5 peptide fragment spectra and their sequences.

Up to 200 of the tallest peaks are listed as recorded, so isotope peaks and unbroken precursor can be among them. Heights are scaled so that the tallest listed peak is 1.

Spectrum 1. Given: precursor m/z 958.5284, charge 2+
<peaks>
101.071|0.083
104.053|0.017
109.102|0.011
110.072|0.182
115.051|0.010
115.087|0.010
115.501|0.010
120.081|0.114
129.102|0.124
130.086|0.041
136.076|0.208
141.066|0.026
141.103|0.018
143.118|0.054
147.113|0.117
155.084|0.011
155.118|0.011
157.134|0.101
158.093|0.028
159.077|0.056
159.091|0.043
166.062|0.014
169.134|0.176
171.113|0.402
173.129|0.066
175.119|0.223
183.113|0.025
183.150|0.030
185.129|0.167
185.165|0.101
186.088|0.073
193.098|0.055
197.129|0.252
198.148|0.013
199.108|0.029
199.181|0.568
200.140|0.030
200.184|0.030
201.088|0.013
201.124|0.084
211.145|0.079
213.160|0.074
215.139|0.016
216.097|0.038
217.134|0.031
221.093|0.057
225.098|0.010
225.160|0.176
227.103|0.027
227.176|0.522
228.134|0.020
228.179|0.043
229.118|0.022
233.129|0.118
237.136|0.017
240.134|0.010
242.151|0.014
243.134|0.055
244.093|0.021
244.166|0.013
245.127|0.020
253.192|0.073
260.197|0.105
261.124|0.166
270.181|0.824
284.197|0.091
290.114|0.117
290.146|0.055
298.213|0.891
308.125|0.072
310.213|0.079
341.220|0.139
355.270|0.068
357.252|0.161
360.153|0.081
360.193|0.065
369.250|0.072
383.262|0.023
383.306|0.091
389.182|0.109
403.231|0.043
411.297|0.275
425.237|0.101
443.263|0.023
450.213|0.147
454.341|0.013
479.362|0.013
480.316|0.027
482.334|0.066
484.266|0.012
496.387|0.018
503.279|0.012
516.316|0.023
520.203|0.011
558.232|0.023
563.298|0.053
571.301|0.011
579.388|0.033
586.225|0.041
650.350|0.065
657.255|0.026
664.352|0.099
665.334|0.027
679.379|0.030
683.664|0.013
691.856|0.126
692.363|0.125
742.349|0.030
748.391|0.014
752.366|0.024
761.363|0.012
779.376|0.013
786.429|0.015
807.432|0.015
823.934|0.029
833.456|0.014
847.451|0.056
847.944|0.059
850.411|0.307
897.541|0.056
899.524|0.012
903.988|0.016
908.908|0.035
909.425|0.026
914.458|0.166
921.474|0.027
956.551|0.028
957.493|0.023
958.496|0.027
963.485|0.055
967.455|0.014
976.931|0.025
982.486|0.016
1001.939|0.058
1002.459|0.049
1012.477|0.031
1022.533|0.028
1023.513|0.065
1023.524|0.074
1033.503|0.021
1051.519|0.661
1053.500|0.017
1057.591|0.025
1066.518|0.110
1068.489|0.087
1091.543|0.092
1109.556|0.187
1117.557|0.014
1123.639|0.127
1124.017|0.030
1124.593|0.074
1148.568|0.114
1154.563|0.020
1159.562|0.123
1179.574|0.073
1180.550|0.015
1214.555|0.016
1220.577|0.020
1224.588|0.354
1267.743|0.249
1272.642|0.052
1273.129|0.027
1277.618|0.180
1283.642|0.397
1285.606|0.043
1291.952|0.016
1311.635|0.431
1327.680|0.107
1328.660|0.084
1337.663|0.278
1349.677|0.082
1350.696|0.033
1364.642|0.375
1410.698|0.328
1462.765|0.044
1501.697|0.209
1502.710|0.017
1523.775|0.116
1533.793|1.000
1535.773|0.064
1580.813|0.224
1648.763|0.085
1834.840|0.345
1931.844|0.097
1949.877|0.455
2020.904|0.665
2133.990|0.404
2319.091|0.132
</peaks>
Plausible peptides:
1) VAVLPVIDSTNQYLLDR [99%]
Precursor mass error: +0.4 ppm; Cleavages seen: 15 of 16; Observed mass: 1915.042 Da; Order not shown by the fragments: V1-A2
Explained peaks:
y1	175.119
y2	290.146
y3	403.231
y4	516.316
y5	679.379
y6	807.432
y7	921.474
y8	1022.533
y9	1109.556
y10	1224.588
y11	1337.663
y13	1533.793
b2	171.113
b3	270.181
b4	383.262
b5	480.316
b6	579.388
y1-NH3	158.093
y9-H2O	1091.543
a2	143.118
a4	355.270
int. AVL	284.197
int. VLP	310.213
int. PVID	425.237
imm Q	101.071
imm Y	136.076

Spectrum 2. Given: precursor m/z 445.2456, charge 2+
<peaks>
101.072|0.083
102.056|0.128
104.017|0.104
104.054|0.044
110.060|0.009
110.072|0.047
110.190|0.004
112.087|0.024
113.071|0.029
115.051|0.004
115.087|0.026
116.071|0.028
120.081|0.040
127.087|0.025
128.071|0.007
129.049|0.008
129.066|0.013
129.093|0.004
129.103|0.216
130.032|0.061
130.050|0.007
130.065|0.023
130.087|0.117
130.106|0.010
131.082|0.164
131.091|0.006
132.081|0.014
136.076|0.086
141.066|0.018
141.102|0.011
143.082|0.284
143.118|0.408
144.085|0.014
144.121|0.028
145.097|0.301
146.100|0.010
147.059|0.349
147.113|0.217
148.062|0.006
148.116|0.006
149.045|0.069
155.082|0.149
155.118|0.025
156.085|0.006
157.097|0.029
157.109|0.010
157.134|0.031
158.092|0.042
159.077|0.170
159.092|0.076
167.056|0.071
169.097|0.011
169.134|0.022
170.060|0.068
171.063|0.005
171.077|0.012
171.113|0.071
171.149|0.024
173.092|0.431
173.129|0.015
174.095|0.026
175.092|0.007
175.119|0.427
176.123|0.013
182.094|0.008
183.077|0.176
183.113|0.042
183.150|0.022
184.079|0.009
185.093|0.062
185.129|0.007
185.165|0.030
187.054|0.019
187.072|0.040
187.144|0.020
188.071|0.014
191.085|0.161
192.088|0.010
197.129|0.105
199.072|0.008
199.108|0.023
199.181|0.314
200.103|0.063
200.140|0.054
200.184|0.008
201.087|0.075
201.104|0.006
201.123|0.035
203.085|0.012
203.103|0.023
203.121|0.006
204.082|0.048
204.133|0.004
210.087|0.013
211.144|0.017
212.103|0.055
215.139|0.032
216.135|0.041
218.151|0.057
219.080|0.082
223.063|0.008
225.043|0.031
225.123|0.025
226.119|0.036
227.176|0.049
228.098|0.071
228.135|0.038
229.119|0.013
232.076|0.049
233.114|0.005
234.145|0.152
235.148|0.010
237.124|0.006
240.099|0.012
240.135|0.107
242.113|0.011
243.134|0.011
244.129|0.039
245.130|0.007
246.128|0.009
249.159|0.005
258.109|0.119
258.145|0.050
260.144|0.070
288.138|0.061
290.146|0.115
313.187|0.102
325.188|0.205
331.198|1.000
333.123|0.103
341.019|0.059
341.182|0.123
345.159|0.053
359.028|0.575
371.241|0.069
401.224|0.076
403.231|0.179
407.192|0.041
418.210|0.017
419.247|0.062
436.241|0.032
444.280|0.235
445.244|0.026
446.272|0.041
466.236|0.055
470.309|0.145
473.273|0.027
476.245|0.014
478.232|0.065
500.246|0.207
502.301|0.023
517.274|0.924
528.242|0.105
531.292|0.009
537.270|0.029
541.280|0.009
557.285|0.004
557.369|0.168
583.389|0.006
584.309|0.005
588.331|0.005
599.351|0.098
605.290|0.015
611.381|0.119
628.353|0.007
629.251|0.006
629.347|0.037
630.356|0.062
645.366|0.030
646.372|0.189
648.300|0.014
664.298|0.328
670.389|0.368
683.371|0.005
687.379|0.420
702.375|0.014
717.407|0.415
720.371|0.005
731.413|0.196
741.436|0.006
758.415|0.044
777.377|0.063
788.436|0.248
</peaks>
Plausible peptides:
1) TGC(+71.04)LLPSK [90%]
Precursor mass error: +3.1 ppm; Cleavages seen: 6 of 7; Observed mass: 888.477 Da; Order not shown by the fragments: none
Explained peaks:
y1	147.113
y2	234.145
y3	331.198
y5	557.369
y6	731.413
y7	788.436
b2	159.077
b3	333.123
y1-H2O	129.103
y1-NH3	130.087
y2-H2O	216.135
y3-H2O	313.187
b2-H2O	141.066
b5-H2O	541.280
a2	131.082
precursor-H2O^2	436.241
precursor^2	445.244
y1-NH3 M+1	131.091
y1 M+1	148.116
y2 M+1	235.148

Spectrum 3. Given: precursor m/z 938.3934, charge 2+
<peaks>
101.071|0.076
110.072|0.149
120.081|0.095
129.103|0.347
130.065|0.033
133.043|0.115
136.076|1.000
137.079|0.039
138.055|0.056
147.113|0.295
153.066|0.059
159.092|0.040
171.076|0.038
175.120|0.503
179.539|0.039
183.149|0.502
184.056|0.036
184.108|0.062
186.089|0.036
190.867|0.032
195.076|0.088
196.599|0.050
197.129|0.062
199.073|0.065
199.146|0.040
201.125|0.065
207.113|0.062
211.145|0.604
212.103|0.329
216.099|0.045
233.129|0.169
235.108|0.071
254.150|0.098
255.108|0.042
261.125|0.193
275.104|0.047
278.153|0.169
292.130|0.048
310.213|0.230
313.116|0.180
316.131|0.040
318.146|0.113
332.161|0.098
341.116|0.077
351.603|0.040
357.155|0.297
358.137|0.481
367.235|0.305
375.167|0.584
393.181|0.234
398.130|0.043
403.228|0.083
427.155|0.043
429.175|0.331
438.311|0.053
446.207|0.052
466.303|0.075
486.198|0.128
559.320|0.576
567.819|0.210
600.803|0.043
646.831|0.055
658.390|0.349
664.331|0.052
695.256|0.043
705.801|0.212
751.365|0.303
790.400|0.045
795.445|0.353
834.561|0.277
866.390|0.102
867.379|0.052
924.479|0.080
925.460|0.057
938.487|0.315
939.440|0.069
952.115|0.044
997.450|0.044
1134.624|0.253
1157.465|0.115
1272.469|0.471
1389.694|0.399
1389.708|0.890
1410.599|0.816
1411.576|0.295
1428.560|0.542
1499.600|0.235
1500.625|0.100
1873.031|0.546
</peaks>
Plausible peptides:
1) NPYAGVDC(+57.02)MDSGTLDMK with an M+2 precursor [99%]
Cleavages seen: 12 of 16; Observed mass: 1874.772 Da (M+2 peak); Order not shown by the fragments: N1-P2, G5-V6, G12-L14
Explained peaks:
y1	147.113
y2	278.153
y3	393.181
y6	664.331
y7	751.365
y8	866.390
y9	997.450
y10	1157.465
y11	1272.469
y13	1428.560
y14	1499.600
b2	212.103
b3	375.167
b4	446.207
y1-H2O	129.103
y2-NH3	261.125
y13-NH3	1411.576
y13-H2O^2	705.801
b2-NH3	195.076
b3-H2O	357.155
b3-NH3	358.137
b4-NH3	429.175
b5-NH3	486.198
a2	184.108
int. YAG	292.130
int. PYA	332.161
imm C(cam)	133.043
imm Y	136.076
imm Y M+1	137.079

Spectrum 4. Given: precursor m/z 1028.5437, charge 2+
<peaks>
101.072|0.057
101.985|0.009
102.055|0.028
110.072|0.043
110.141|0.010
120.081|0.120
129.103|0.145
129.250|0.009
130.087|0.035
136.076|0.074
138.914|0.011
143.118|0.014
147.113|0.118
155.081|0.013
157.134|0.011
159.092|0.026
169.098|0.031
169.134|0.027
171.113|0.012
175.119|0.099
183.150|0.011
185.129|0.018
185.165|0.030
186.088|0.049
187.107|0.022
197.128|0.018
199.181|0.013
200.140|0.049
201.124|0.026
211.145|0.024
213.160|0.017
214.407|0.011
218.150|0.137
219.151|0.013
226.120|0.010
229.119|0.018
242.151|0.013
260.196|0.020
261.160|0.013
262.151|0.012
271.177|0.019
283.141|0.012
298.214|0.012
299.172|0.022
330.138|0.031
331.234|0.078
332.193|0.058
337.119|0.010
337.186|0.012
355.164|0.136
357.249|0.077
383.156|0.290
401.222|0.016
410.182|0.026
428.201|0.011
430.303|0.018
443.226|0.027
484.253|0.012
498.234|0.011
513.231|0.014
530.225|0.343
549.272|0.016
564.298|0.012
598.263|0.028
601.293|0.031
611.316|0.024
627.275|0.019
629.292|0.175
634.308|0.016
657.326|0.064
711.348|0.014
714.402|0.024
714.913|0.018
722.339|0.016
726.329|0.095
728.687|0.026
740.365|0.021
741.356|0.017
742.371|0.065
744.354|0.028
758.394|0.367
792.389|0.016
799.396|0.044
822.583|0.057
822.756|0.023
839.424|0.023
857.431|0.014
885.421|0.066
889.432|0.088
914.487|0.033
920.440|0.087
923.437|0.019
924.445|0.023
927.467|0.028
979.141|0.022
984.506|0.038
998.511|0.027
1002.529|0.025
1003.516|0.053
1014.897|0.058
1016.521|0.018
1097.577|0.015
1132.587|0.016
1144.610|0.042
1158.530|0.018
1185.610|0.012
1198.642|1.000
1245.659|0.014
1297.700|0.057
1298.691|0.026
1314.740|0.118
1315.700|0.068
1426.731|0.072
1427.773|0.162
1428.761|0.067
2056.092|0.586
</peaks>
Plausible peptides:
1) LSGGQSVEVPVLMPSWVNR with an M+1 precursor [90%]
Cleavages seen: 8 of 18; Observed mass: 2055.073 Da (M+1 peak); Order not shown by the fragments: L1-S2, G3-Q5, S6-V7, E8-V9, P10-V11, P14-N18
Explained peaks:
y1	175.119
y6	758.394
y7	889.432
y8	1002.529
y10	1198.642
y12	1426.731
b2	201.124
b5	443.226
b9	857.431
b13	1297.700
y6-NH3	741.356
y8-H2O	984.506
b6-NH3	513.231
b7-H2O	611.316
b8-H2O	740.365
b9-H2O	839.424
imm Q	101.072
imm E	102.055
imm W	159.092

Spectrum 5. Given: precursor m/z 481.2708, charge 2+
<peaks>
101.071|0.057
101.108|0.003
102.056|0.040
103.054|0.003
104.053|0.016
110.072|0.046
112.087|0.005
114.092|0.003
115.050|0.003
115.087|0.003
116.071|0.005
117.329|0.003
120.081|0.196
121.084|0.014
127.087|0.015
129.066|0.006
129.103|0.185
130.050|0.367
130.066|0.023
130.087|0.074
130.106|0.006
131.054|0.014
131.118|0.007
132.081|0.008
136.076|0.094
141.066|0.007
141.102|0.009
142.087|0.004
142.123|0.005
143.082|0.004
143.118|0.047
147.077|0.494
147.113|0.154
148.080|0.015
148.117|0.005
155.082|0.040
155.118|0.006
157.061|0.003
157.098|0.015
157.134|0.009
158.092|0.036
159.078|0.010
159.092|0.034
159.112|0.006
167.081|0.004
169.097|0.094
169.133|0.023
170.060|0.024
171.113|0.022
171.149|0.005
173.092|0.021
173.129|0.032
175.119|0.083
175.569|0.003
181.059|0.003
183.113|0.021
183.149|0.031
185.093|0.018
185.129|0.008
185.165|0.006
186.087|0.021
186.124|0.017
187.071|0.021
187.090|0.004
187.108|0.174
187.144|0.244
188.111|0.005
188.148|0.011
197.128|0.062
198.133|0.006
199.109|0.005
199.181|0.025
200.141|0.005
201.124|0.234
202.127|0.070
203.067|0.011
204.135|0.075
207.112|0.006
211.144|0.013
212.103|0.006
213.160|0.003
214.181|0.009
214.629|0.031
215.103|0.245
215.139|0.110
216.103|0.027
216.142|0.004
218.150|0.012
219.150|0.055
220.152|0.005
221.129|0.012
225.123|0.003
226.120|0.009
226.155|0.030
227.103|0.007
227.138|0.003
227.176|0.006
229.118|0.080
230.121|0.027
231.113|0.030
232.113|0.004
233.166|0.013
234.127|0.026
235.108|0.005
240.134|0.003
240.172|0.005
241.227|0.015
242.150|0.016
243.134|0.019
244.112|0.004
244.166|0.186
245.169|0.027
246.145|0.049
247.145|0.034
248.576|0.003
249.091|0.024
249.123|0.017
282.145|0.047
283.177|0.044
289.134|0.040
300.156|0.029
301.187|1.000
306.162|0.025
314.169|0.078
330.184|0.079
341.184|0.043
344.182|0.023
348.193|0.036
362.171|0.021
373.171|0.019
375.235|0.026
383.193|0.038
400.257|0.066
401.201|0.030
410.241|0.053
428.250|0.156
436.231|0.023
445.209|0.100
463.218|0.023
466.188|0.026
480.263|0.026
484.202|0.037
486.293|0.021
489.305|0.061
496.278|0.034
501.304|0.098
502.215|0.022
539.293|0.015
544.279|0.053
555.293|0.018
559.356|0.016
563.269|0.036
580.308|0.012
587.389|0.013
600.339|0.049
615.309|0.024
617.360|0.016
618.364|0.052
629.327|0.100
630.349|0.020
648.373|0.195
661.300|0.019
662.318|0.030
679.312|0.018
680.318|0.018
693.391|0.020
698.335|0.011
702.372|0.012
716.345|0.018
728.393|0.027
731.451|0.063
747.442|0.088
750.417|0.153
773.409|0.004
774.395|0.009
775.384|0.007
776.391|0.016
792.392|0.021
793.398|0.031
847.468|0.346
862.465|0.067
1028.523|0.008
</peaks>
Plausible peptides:
1) VDVFTVPGK [99%]
Precursor mass error: -1.0 ppm; Cleavages seen: 8 of 8; Observed mass: 960.527 Da; Order not shown by the fragments: none
Explained peaks:
y1	147.113
y2	204.135
y3	301.187
y4	400.257
y5	501.304
y6	648.373
y7	747.442
y8	862.465
b2	215.103
b3	314.169
y1-H2O	129.103
y1-NH3	130.087
y2-H2O	186.124
y3-H2O	283.177
y5-H2O^2	242.150
b5-H2O	544.279
a2	187.108
int. VFT-H2O	330.184
int. VFT	348.193
int. DVF	362.171
int. DVFT	463.218
imm K	101.108
imm F	120.081
imm F M+1	121.084
y1 M+1	148.117
a2 M+1	188.111

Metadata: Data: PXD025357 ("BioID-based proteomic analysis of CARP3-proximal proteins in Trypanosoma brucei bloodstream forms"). Sample origin: Trypanosoma brucei. Digestion protease: trypsin. Run on Q Exactive. Fragment peaks have been charge-reduced to 1+ wherever their charge could be determined.